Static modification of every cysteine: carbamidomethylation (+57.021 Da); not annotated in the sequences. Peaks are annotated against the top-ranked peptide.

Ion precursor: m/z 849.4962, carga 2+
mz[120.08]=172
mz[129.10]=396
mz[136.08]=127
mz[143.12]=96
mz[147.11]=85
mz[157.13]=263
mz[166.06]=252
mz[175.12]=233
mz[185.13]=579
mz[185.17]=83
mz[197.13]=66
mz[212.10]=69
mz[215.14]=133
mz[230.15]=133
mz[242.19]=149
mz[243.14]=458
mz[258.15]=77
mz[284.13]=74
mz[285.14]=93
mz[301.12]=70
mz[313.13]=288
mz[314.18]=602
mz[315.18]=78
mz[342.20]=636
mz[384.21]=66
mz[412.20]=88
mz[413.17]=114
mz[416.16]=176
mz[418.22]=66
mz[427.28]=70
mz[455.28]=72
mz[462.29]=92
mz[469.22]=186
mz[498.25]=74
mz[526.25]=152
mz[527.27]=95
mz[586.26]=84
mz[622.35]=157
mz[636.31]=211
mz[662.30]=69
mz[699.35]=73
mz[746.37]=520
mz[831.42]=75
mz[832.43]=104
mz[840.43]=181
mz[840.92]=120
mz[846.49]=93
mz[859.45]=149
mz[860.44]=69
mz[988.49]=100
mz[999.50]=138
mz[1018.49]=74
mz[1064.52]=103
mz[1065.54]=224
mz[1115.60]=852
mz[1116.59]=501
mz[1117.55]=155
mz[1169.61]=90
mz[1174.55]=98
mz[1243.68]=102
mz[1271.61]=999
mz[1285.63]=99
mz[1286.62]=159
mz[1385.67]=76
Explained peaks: none
Putative peptide: not identified
Measured neutral mass: 1696.978 Da

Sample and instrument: Biological source: Homo sapiens. Sample details: material: kidney biopsy, formalin-fixed paraffin-embedded; clinical group: focal segmental glomerulosclerosis (children). Protease: trypsin. MS instrument: Q Exactive HF | fragmentation: HCD.